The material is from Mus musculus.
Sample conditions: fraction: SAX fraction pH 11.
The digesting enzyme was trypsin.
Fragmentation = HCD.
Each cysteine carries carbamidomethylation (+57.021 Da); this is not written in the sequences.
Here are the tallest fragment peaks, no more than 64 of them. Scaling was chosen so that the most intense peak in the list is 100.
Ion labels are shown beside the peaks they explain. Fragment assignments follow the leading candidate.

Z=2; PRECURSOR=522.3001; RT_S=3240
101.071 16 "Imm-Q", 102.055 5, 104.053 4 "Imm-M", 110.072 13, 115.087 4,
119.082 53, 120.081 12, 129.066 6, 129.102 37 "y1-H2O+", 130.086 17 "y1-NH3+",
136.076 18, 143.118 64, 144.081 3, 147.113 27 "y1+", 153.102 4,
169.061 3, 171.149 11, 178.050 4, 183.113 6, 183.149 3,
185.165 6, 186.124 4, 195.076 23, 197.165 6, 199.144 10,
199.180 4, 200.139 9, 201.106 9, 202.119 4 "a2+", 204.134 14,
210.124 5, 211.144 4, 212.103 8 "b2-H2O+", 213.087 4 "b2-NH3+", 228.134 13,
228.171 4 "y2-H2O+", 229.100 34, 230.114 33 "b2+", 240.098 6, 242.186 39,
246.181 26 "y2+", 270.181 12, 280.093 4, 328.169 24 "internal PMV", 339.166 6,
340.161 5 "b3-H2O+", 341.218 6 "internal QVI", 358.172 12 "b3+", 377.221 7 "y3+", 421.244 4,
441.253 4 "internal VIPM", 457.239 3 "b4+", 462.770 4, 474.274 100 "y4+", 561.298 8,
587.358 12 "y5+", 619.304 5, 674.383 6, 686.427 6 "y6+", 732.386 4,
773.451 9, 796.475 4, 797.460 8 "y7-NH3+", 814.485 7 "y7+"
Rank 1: TQQVIPMVK (very high, 99%)
Molecular formula: C46H82N12O13S | Share of listed intensity explained: 45% | Bonds covered: 7 of 8 | Protein match: Granzyme B(G,H) (Gzmb, P04187) | Protein positions: 85-93 | Observed mass: 1042.586 Da | Order taken from the database: T1-Q2